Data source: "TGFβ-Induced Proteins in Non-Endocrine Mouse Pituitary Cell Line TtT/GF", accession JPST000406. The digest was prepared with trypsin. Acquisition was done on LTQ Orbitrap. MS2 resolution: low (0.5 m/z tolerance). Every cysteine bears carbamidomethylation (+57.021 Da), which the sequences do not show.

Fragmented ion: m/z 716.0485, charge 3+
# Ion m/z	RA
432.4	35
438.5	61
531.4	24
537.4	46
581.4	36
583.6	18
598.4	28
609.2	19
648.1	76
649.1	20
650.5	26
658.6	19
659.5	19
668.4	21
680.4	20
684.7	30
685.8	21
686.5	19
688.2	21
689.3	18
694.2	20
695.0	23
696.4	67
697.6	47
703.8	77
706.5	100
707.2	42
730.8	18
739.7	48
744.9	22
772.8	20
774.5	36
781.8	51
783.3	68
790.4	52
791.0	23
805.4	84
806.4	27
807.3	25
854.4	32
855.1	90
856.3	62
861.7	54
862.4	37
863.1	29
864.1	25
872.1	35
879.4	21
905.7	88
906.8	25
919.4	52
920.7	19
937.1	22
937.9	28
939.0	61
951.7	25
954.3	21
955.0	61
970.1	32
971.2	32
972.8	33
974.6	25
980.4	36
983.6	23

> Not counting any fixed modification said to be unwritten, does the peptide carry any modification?
Yes - a heavy SILAC label on R20.

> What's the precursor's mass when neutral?
The value is 2145.124 Da, the product of (m/z − 1.00728) and 3.

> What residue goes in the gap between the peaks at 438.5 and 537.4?
A gap of 98.9 fits valine (V), residue mass 99.1.

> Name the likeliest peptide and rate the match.
VVAPTISSPVCQEQLVEAGR[+6.0201] 0.99

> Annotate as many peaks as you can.
- y4, 438.5
- y5, 537.4
- y6, 650.5
- y10 2+, 598.4
- y11 2+, 648.1
- y12 2+, 696.4
- y14 2+, 783.3
- y17 2+, 939.0
- b6, 581.4
- b7, 668.4
- b10, 951.7
- b15 2+, 805.4
- b16 2+, 855.1
- b17 2+, 919.4
- b18 2+, 955.0
- b19 2+, 983.6
- y18 2+ or b19-H2O 2+, 974.6

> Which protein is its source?
Talin-1 (Tln1, P26039), residues 722 to 741.

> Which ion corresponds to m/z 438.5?
mz=438.5; ion=y4; description=the last 4 residues (EAGR), charge 1+